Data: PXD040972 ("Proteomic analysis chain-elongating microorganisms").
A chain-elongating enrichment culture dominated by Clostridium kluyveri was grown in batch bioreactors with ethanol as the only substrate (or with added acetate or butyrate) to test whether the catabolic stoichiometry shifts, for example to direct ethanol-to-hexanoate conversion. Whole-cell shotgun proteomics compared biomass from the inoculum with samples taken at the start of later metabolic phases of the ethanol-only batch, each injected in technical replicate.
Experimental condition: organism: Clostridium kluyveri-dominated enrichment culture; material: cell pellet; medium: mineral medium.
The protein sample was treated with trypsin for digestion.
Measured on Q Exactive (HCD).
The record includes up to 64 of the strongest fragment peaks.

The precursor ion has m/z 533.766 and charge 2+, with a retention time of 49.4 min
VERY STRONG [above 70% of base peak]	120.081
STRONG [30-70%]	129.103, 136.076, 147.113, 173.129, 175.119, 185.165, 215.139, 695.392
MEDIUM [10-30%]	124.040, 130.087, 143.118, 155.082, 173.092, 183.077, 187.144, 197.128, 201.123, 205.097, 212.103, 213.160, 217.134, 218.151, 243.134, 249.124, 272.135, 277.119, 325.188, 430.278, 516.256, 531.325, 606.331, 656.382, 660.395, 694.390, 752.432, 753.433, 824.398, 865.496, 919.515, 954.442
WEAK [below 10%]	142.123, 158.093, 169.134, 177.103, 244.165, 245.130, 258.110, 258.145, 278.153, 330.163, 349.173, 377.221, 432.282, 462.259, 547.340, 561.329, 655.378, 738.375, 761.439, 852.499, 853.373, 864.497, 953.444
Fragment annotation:
y1-H2O 129.103
a2 215.139
y1 147.113
y1-NH3 130.087
y8 824.398
b2 243.134
y6 606.331
y9 953.444
y2 278.153
b3 330.163
Suggested sequence: IESMASGLMK (very strong, 99%)
Formula: C44H79N11O15S2 | Explained intensity: 20% | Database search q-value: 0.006 | Precursor neutral mass: 1065.517 Da